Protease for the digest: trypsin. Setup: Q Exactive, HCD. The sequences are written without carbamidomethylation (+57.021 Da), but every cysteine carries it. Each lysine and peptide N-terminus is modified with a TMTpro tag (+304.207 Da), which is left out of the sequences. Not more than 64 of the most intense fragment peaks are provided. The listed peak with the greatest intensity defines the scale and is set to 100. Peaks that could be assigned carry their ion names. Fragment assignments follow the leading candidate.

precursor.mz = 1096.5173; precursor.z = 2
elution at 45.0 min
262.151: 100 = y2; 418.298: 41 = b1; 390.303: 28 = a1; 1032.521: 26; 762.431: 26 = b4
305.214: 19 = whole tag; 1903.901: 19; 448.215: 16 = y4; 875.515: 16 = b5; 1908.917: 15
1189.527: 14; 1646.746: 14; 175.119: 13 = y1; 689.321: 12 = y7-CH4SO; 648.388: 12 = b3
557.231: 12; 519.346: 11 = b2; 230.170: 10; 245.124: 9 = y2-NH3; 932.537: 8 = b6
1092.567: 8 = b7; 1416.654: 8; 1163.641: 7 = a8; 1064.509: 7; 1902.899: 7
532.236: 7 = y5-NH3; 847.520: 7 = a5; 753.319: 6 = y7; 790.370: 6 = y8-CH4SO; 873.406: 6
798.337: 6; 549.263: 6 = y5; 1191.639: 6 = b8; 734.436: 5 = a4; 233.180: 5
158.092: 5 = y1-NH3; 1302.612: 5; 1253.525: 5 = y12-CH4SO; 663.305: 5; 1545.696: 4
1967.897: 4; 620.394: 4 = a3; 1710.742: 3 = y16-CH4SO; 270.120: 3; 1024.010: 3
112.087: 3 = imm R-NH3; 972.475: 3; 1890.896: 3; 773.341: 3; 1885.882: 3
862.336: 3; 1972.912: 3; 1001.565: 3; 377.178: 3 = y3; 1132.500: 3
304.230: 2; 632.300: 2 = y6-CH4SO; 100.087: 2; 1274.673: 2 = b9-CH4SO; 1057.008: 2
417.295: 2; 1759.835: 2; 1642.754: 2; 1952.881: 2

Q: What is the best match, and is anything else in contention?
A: ITENIGCVM(ox)TGM(ox)TADSR
Certainty: 0.99

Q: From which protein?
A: Proteasome subunit alpha type-6 (PSMA6, P60900), residues 72 to 88.

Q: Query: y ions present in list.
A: y1, y2, y3, y4, y5 and y7.

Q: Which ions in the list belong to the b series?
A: b1, b2, b3, b4, b5, b6, b7 and b8.